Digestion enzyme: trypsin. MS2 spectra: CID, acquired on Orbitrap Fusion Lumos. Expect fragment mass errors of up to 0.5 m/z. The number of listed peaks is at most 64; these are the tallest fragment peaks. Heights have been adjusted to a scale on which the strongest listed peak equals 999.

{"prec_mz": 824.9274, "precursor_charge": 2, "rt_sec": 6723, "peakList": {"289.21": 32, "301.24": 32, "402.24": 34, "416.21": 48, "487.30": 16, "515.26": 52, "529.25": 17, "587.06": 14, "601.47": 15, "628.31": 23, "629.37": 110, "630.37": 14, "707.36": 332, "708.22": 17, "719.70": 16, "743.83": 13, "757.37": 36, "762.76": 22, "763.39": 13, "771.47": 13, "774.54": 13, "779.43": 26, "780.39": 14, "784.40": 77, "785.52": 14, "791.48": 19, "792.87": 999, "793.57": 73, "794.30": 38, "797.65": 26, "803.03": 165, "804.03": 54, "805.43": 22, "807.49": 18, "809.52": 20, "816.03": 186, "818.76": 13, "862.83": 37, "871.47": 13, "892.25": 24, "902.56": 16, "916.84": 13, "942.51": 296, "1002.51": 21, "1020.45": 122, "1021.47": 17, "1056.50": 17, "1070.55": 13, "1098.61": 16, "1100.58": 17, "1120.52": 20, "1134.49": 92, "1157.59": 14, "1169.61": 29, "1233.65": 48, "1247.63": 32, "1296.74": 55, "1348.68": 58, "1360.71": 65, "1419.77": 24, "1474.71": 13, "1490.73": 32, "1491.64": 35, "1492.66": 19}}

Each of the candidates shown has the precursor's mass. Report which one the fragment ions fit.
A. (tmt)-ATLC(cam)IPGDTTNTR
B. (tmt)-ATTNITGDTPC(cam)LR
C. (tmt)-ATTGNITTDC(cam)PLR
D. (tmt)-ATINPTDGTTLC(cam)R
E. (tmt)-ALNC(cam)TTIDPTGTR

The answer is (tmt)-ATINPTDGTTLC(cam)R, option D.

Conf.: very strong
Labelled peaks:
mz,ion
301.24,b(1)
402.24,b(2)
515.26,b(3)
629.37,b(4)
630.37,b(4) 13C
707.36,y(6)
708.22,y(6) 13C
805.43,y(7)-NH3
809.52,b(6)-H2O
816.03,p-H2O²⁺
942.51,b(7)
1002.51,y(9)-H2O
1020.45,y(9)
1021.47,y(9) 13C
1100.58,b(9)
1134.49,y(10)
1247.63,y(11)
1296.74,b(11)-H2O
1348.68,y(12)
1474.71,b(12)